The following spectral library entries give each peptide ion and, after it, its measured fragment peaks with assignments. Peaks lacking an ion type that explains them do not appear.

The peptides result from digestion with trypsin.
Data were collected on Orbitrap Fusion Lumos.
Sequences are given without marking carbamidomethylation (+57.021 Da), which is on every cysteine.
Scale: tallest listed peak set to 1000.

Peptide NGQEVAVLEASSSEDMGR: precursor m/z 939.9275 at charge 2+
101.071 (89) "immonium Q", 172.071 (80) "b2", 175.118 (80) "y1",
186.087 (67) "int GQ", 232.140 (52) "y2", 258.108 (72) "int QE",
283.103 (188) "b3-NH3", 300.128 (272) "b3", 315.129 (80) "int GQE",
357.177 (49) "int QEV", 363.180 (496) "y3", 411.160 (56) "b4-H2O",
412.145 (146) "b4-NH3", 429.171 (281) "b4", 478.205 (114) "y4",
511.211 (78) "b5-NH3", 528.241 (62) "b5", 582.249 (130) "b6-NH3",
599.278 (119) "b6", 681.321 (65) "b7-NH3", 694.275 (70) "y6",
781.314 (144) "y7", 868.343 (305) "y8", 1050.413 (115) "y10-H2O",
1068.422 (607) "y10", 1181.507 (1000) "y11", 1280.575 (547) "y12",
1333.605 (79) "y13-H2O", 1351.613 (858) "y13", 1450.682 (241) "y14",
1579.734 (94) "y15"
Match probability: 0.99

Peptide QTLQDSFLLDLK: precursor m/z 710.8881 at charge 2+
101.071 (257) "a1", 120.081 (189) "immonium F", 129.102 (221) "y1-H2O",
130.086 (202) "y1-NH3", 147.113 (455) "y1", 202.118 (204) "a2",
212.102 (372) "b2-H2O", 230.113 (339) "b2", 242.149 (151) "int LQ",
244.092 (157) "int QD", 260.196 (1000) "y2", 325.186 (183) "b3-H2O",
350.135 (140) "int DSF", 375.223 (543) "y3", 463.218 (211) "int DSFL",
488.306 (422) "y4", 568.269 (182) "b5-H2O", 601.391 (383) "y5",
748.461 (238) "y6", 802.371 (311) "b7-H2O", 835.491 (534) "y7",
915.458 (257) "b8-H2O", 950.517 (898) "y8", 1060.561 (196) "y9-H2O",
1061.550 (373) "y9-NH3", 1078.574 (409) "y9", 1143.564 (543) "b10-H2O",
1191.656 (452) "y10"
Match probability: 0.99

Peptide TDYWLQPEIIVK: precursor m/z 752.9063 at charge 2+
136.075 (878) "immonium Y", 147.113 (117) "y1", 159.091 (356) "immonium W",
189.087 (89) "a2", 217.081 (356) "b2", 227.102 (145) "int PE",
242.150 (71) "int LQ", 246.180 (101) "y2", 272.175 (81) "int WL-CO",
300.170 (79) "int WL", 322.154 (196) "int YW-CO", 340.186 (430) "int PEI",
350.148 (305) "int YW", 359.265 (162) "y3", 380.144 (472) "b3",
428.228 (58) "int WLQ", 453.270 (314) "int PEII", 465.176 (56) "int DYW",
468.247 (61) "int LQPE", 472.348 (149) "y4", 538.229 (106) "a4",
552.338 (156) "int PEIIV", 566.223 (204) "b4", 679.306 (76) "b5",
698.443 (1000) "y6", 808.494 (153) "y7-H2O", 809.477 (459) "y7-NH3",
826.500 (202) "y7", 939.585 (556) "y8", 1125.663 (206) "y9"
Match probability: 0.99

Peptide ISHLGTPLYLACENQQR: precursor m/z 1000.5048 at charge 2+
110.071 (324) "immonium H", 175.118 (72) "y1", 223.155 (109) "int HL-CO",
225.098 (112) "int SH", 251.149 (137) "int HL", 308.172 (51) "int HLG",
320.171 (310) "b3-H2O", 338.182 (683) "b3", 374.204 (42) "int PLY",
423.273 (70) "a4", 451.268 (84) "b4", 508.287 (53) "b5",
545.278 (91) "y4", 591.323 (123) "b6-H2O", 609.332 (103) "b6",
834.357 (56) "y6", 905.389 (141) "y7", 1018.472 (183) "y8",
1181.538 (172) "y9", 1294.614 (76) "y10", 1391.670 (1000) "y11",
1531.736 (37) "y13-H2O", 1532.723 (62) "y13-NH3", 1549.740 (606) "y13",
1662.821 (152) "y14"
Match probability: 0.99

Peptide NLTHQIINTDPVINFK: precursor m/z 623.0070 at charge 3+
169.133 (68) "int PV-CO", 197.128 (69) "int PV", 200.139 (143) "a2",
216.098 (67) "int NT", 228.134 (96) "b2", 239.114 (44) "int TH",
294.180 (56) "y2", 391.198 (45) "y3-NH3", 408.223 (172) "y3",
424.254 (72) "int PVIN", 466.241 (44) "b4", 480.255 (52) "int LTHQ",
521.308 (218) "y4", 571.327 (38) "int PVINF", 577.271 (43) "b5-NH3",
594.297 (282) "b5", 620.375 (100) "y5", 679.388 (144) "a6",
690.362 (51) "b6-NH3", 707.381 (438) "b6", 717.428 (1000) "y6",
820.465 (180) "b7", 832.453 (83) "y7", 933.503 (38) "y8",
934.507 (71) "b8", 1047.545 (79) "y9"
Match probability: 0.99